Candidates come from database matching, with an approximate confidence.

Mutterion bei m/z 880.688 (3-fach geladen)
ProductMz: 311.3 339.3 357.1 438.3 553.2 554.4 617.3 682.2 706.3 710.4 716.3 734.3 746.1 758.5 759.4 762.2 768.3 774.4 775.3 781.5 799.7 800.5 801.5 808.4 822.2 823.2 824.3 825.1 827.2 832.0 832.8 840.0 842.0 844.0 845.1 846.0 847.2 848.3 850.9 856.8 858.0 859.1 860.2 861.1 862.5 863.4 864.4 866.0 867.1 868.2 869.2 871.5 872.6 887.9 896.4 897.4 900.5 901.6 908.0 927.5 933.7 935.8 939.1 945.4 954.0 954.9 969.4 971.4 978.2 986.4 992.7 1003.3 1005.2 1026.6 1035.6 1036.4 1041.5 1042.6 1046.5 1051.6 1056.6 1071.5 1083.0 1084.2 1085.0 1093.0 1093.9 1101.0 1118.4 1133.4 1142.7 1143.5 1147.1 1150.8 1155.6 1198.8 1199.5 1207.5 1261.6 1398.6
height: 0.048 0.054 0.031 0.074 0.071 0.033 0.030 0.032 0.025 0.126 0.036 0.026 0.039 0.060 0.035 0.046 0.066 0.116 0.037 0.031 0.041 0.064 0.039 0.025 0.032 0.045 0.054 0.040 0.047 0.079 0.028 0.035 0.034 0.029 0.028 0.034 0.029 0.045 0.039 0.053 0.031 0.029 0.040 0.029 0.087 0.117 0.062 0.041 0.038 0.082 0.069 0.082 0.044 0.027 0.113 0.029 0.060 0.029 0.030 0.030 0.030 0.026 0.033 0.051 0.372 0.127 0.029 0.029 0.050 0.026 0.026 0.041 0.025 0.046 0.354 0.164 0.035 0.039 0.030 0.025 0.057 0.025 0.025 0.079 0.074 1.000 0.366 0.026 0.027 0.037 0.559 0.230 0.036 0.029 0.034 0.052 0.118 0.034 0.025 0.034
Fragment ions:
1118.4	y9
710.4	y12^2
774.4	y14^2
896.4	y16^2
954.0	y17^2
1035.6	y18^2
1093.0	y19^2
1142.7	y20^2
357.1	b3
734.3	b6
Rank 1: ENIVDYDEDGAGEDDHEGYDINR
Chance of being right: 0.99
Modifications: none | Chemical formula: C108H154N30O48 | Calculated mass: 2639.0532 Da | Share of listed intensity explained: 37% | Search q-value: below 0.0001 | Organism: Magallana gigas | Neutral mass: 2639.042 Da | Stretches of unproven order: E1-I3, E8-D9, G10-A11, G12-D14, D15-R23

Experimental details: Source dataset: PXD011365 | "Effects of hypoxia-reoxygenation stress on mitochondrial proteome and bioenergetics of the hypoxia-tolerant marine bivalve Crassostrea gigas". The sample was obtained from Magallana gigas. Conditions of this sample: material: gill mitochondria; extract: phosphoprotein-enriched mitochondrial proteins. Enzyme used for proteolysis: trypsin. Expect fragment mass errors of up to 0.5 m/z.